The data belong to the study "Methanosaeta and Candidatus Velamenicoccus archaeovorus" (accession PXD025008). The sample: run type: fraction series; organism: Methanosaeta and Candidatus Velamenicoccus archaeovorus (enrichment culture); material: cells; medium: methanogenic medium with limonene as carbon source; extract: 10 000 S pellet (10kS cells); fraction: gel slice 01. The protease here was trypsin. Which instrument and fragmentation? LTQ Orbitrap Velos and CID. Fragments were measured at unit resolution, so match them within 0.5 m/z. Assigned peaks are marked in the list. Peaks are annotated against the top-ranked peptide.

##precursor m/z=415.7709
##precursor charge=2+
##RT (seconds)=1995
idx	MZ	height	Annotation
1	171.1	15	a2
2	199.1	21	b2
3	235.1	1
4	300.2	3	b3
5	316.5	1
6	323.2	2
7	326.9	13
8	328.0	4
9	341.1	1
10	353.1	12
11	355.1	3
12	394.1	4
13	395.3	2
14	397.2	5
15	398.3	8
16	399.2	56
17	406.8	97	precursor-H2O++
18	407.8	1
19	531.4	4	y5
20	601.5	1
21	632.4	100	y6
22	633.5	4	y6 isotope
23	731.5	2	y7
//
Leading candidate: VVTLSALK, probability 0.90
Modifications: none; Formula: C38H71N9O11; Theoretical neutral mass: 829.5273 Da; Precursor mass error: -0.1 ppm; Backbone bonds with an ion: 3 of 7